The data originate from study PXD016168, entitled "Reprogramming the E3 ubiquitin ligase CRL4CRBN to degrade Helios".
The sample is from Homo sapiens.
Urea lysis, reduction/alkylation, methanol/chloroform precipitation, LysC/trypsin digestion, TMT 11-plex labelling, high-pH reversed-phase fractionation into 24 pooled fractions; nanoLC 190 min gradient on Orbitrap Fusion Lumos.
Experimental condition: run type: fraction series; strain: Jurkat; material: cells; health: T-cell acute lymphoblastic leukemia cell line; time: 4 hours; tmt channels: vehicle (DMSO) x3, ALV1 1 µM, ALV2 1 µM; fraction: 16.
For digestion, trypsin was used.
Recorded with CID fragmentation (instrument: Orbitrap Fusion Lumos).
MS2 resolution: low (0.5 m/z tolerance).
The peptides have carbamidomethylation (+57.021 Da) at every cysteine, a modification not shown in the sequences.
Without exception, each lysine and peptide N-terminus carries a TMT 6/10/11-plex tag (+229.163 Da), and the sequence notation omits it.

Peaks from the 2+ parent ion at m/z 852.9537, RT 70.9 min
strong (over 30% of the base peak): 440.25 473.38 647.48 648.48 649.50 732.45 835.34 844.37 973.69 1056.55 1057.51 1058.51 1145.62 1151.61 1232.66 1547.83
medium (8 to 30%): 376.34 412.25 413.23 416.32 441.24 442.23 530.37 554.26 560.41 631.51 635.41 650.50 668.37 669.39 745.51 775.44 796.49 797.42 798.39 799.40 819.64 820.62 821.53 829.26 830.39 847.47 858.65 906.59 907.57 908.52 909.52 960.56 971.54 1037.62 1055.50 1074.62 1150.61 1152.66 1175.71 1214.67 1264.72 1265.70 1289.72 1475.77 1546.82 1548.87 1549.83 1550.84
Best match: WNSDDLNASPK
Chance of being right: 99%
Modifications: only the fixed ones | Error: +2.6 ppm | Backbone bonds with an ion: 9 of 10 | Precursor neutral mass: 1703.893 Da | Stretches of unproven order: S3-D4
Assigned peaks: 376.34 is y1, 416.32 is b1, 473.38 is y2, 530.37 is b2, 560.41 is y3, 631.51 is y4, 732.45 is b4, 745.51 is y5, 830.39 is b5-NH3, 844.37 is p-H2O^2, 847.47 is b5, 858.65 is y6, 960.56 is b6, 973.69 is y7, 1056.55 is b7-H2O, 1057.51 is b7-NH3, 1058.51 is b7-NH3+i, 1074.62 is b7, 1145.62 is b8, 1175.71 is y9, 1214.67 is b9-H2O, 1232.66 is b9, 1289.72 is y10